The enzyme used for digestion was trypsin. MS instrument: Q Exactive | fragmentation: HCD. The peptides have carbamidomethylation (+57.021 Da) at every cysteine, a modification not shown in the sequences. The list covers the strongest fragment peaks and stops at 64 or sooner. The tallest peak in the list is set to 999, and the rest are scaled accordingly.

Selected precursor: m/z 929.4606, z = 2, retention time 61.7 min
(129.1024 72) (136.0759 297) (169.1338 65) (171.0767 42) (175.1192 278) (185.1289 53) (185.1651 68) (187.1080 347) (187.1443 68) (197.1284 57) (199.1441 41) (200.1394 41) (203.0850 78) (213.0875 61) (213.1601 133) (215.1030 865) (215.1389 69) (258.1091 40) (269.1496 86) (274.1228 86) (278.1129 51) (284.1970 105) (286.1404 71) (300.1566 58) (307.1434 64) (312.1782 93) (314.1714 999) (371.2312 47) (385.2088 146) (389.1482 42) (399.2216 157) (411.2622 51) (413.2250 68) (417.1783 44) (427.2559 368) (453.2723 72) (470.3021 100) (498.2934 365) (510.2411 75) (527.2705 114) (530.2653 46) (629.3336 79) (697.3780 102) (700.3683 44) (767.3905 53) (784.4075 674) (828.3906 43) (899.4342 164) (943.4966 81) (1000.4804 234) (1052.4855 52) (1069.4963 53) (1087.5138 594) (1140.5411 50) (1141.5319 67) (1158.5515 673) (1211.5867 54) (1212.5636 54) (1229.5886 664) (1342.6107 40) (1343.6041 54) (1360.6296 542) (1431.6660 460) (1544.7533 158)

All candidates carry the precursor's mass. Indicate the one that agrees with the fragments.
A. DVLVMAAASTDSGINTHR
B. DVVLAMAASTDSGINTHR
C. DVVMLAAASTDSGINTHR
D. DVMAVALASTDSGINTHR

B, namely DVVLAMAASTDSGINTHR. The matched b and y ions number 16 for A, 20 for B, 16 for C and 13 for D.

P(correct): 99%
Fragment ions:
175.1192,y1
312.1782,y2
413.2250,y3
527.2705,y4
697.3780,y6
784.4075,y7
899.4342,y8
1000.4804,y9
1087.5138,y10
1158.5515,y11
1229.5886,y12
1360.6296,y13
1431.6660,y14
1544.7533,y15
215.1030,b2
314.1714,b3
427.2559,b4
498.2934,b5
629.3336,b6
700.3683,b7
510.2411,y4-NH3
1069.4963,y10-H2O
1140.5411,y11-H2O
1141.5319,y11-NH3
1211.5867,y12-H2O
1212.5636,y12-NH3
1342.6107,y13-H2O
1343.6041,y13-NH3
187.1080,a2
185.1289,int. LA
185.1651,int. VL-CO
199.1441,int. VV
203.0850,int. AM
213.1601,int. VL
274.1228,int. AMA
284.1970,int. VLA